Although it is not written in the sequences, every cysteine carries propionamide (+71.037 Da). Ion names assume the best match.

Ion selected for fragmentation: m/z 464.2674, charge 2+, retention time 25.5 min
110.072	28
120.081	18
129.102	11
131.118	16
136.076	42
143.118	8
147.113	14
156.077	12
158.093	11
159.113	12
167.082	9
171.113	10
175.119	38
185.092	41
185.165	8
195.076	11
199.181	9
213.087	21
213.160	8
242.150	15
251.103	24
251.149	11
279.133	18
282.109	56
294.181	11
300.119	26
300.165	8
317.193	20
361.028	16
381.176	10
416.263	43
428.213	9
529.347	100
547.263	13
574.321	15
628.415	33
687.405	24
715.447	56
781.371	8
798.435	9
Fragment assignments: y5 at 529.347 | b3-H2O at 282.109 | y7 at 715.447 | y4 at 416.263 | a2 at 185.092 | y1 at 175.119 | y6 at 628.415 | b3 at 300.119 | b2 at 213.087 | y3 at 317.193 | int VAA at 242.150 | b2-H2O at 195.076 | y1-NH3 at 158.093 | b4-H2O at 381.176 | int VA at 171.113 | int VA-CO at 143.118 | y3-NH3 at 300.165 | int VL-CO at 185.165 | int VL at 213.160
Candidate peptides:
1. DPSVLVAAR - high
Error: +1.8 ppm; Bonds covered: 6 of 8; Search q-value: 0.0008; Residues the ladder does not order: D1-P2

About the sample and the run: The digest was prepared with trypsin. Spectra from Q Exactive.